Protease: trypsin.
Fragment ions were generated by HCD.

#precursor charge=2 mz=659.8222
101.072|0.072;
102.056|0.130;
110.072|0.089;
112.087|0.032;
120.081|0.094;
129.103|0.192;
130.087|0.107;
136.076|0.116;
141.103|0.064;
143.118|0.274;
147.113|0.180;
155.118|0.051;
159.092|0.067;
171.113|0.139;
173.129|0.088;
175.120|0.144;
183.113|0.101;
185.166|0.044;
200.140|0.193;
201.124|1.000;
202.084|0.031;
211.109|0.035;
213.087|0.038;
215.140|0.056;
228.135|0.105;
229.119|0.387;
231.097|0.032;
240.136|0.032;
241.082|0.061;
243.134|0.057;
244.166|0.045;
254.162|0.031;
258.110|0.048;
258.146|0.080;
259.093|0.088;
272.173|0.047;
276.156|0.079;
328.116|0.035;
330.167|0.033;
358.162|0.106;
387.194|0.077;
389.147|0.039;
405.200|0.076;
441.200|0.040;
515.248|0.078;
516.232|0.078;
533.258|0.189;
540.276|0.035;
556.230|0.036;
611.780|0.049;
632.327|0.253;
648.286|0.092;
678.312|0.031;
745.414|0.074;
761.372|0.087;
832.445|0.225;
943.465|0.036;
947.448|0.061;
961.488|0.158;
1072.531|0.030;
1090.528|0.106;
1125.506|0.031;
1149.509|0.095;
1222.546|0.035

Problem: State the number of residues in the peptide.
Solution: The peptide is 11 residues long.

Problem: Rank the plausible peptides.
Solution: DLEESIVQEEK
Confidence: 0.99

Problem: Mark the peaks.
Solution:
- immonium Q, 101.072
- immonium E, 102.056
- y1-H2O, 129.103
- y1-NH3, 130.087
- y1, 147.113
- int. VQ-CO, 200.140
- a2, 201.124
- b2-H2O, 211.109
- int. LE-CO, 215.140
- int. VQ, 228.135
- b2, 229.119
- int. EE-CO, 231.097
- int. EE-H2O, 241.082
- int. LE, 243.134
- int. QE, 258.110
- y2-H2O, 258.146
- int. EE, 259.093
- y2, 276.156
- a3, 330.167
- b3, 358.162
- y3, 405.200
- y4-H2O, 515.248
- y4-NH3, 516.232
- y4, 533.258
- b5-H2O, 556.230
- y5, 632.327
- y6, 745.414
- y7, 832.445
- y8, 961.488
- y9, 1090.528

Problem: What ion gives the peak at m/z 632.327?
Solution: m/z 632.327 is due to y5, that is, the last 5 residues (VQEEK), charge 1+.